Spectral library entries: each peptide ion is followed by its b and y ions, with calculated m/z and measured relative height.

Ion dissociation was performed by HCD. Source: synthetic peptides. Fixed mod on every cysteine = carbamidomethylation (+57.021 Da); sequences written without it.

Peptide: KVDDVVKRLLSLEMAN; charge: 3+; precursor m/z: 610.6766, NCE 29
133.061 709 y1
204.098 270 y2
228.171 20 b2
335.138 60 y3
343.198 40 b3
458.225 40 b4
527.324 20 b9(2+)
583.866 50 b10(2+)
627.382 40 b11(2+)
656.361 20 b6
683.924 130 b12(2+)
748.446 889 b13(2+)
784.456 60 b7
801.930 30 y14(2+)
813.966 779 b14(2+)
849.485 999 b15(2+)
851.464 50 y15(2+)
1166.726 10 b10

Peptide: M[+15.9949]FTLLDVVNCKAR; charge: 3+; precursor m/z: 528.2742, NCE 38
175.119 190 y1
246.156 120 y2
267.644 70 y4(2+)
295.111 260 b2
324.666 130 y5(2+)
374.200 150 y6(2+)
374.251 140 y3
396.159 100 b3
423.734 150 y7(2+)
481.248 170 y8(2+)
509.243 20 b4
534.282 340 y4
537.790 150 y9(2+)
594.332 70 y10(2+)
622.327 20 b5
644.856 30 y11(2+)
648.325 999 y5
737.354 30 b6
747.393 579 y6
846.461 260 y7
961.488 470 y8
1074.572 230 y9
1187.656 30 y10

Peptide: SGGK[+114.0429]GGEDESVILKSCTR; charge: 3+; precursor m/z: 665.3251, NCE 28
145.061 20 b2
175.119 10 y1
326.166 20 y5(2+)
382.708 50 y6(2+)
436.197 20 y3
439.250 60 y7(2+)
444.220 190 b4
488.784 10 y8(2+)
501.242 40 b5
509.707 20 b10(2+)
523.229 180 y4
532.300 50 y9(2+)
559.241 20 b11(2+)
596.821 40 y10(2+)
615.784 20 b12(2+)
651.324 200 y5
654.335 60 y11(2+)
718.856 40 y12(2+)
747.367 170 y13(2+)
764.408 210 y6
775.878 999 y14(2+)
802.333 20 b8
877.492 120 y7
896.947 30 y15(2+)
925.457 30 y16(2+)
931.375 20 b9
976.561 30 y8
1018.407 40 b10
1063.593 20 y9
1117.476 80 b11
1230.560 40 b12

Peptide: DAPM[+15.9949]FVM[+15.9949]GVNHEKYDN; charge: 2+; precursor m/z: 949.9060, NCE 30
133.061 70 y1
187.071 84 b2
248.088 56 y2
284.124 239 b3
411.151 197 y3
431.159 295 b4
538.244 28 y9(2+)
539.246 436 y4
578.228 267 b5
668.289 225 y5
677.296 169 b6
734.830 98 y12(2+)
805.348 310 y6
808.348 84 y13(2+)
824.332 56 b7
826.366 84 b14(2+)
856.874 999 y14(2+)
881.353 42 b8
883.879 197 b15(2+)
892.393 70 y15(2+)
919.390 338 y7
980.422 56 b9
1018.459 84 y8
1075.480 436 y9
1222.516 366 y10
1231.523 56 b11
1321.584 183 y11
1360.566 42 b12
1468.653 127 y12

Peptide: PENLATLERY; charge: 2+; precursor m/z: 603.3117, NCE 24
182.081 50 y1
227.103 519 b2
338.182 100 y2
341.146 390 b3
454.230 420 b4
467.225 150 y3
512.775 350 b9(2+)
525.267 300 b5
554.785 20 y9(2+)
580.309 230 y4
626.314 70 b6
681.357 719 y5
739.398 50 b7
752.394 999 y6
865.478 270 y7
868.441 40 b8
979.521 919 y8
1108.563 250 y9

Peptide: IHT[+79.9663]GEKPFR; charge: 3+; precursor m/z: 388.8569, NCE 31
175.119 200 y1
210.124 220 y3(2+)
251.150 340 b2
274.171 40 y4(2+)
322.187 170 y2
367.203 30 y6(2+)
419.240 999 y3
526.240 50 y8(2+)
547.335 140 y4
618.228 20 b5
676.378 30 y5
733.399 140 y6

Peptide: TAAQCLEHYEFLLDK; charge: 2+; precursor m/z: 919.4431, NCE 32
147.113 539 y1
173.092 649 b2
244.129 360 b3
262.140 999 y2
372.188 190 b4
375.224 559 y3
488.308 230 y4
532.218 80 b5
602.259 150 b10(2+)
635.376 260 y5
645.302 60 b6
675.793 60 b11(2+)
733.853 110 y11(2+)
764.419 180 y6
774.345 90 b7
788.877 70 b13(2+)
797.882 70 y12(2+)
833.401 230 y13(2+)
868.919 70 y14(2+)
911.404 320 b8
927.482 280 y7
1064.541 340 y8
1074.467 150 b9
1193.584 220 y9
1203.510 330 b10
1306.668 160 y10
1350.578 240 b11
1463.662 190 b12
1466.698 180 y11
1576.746 60 b13
1594.757 20 y12

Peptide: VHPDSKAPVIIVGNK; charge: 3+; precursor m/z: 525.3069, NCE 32
131.081 20 y2(2+)
147.113 150 y1
237.135 999 b2
261.156 50 y2
318.177 170 y3
368.193 20 b7(2+)
416.719 30 b8(2+)
417.246 230 y4
420.271 190 y8(2+)
449.214 30 b4
455.790 20 y9(2+)
466.253 50 b9(2+)
522.795 30 b10(2+)
530.330 220 y5
536.246 20 b5
563.353 100 y11(2+)
620.867 50 y12(2+)
643.414 260 y6
664.341 30 b6
669.393 659 y13(2+)
735.378 50 b7
742.482 80 y7
839.535 460 y8
910.572 160 y9
1038.667 20 y10
1125.699 30 y11
1240.726 10 y12